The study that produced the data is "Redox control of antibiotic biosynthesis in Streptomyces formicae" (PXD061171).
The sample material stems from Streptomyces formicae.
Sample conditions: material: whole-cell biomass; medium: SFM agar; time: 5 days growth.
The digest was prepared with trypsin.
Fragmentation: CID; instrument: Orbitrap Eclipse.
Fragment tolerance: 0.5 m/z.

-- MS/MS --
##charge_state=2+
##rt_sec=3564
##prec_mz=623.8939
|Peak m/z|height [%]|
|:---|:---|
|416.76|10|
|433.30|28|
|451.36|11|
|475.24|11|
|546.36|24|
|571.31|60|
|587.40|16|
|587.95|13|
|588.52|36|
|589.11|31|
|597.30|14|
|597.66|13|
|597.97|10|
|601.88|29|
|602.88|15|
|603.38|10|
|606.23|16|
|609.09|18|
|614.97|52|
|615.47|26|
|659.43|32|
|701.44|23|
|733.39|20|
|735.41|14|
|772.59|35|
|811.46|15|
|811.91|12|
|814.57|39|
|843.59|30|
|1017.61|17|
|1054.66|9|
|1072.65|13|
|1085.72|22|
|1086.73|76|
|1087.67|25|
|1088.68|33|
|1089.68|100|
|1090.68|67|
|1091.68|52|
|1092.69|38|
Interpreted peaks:
475.24,y4
588.52,y5 +I
701.44,y6 +I
814.57,y7 +I
433.30,b1 +(tmtpro)-Q
546.36,b2 +I
659.43,b3 +I
772.59,b4 +I
843.59,b5 +A
1072.65,b7 +TQ
1054.66,b7-H2O
614.97,p-H2O^2
Candidate peptides:
1. (tmtpro)-QIIIATQR (99%)
PTMs: a TMTpro tag on the N-terminus
Explained intensity: 30%
Cleavages seen: 6 of 7
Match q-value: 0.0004
Measured neutral mass: 1245.773 Da
Stretches of unproven order: T6-Q7